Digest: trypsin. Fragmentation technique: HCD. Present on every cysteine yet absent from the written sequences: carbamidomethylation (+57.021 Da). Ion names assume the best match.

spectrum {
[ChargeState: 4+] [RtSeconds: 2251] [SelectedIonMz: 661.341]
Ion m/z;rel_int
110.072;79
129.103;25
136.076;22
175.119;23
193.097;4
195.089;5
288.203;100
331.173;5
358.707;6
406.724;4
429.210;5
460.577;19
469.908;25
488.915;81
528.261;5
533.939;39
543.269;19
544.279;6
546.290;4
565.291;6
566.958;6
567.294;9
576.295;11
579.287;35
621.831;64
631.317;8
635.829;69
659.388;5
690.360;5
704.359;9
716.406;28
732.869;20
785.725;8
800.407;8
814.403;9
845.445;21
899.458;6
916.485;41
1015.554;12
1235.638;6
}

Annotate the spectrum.
  175.119 y1 +R
  288.203 y2 +I
  659.388 y6
  716.406 y7 +G
  358.707 y7 2+
  845.445 y8 +E
  916.485 y9 +A
  1015.554 y10 +V
  1235.638 y12 +GY
  331.173 b3 +SSR
  406.724 b7 2+
  579.287 b11 2+
  635.829 b12 2+ +L
  704.359 b13 2+ +H
  469.908 b13 3+
  732.869 b14 2+ +G
  488.915 b14 3+
  814.403 b15 2+ +Y
  543.269 b15 3+
  576.295 b16 3+ +V
  785.725 b23 3+
  195.089 HG internal
  110.072 immonium H
  136.076 immonium Y

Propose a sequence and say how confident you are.
SSRPIRDSSGNLHGYVAEGGAKDIR
Est. probability: 99%

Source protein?
Aldehyde dehydrogenase family 16 member A1 (ALDH16A1, Q8IZ83), residues 543 to 567.

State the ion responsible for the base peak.
m/z 288.203, ion y2, the last 2 residues (IR), charge 1+.

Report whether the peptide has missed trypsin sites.
2, on the C-terminal side of R6 and K22.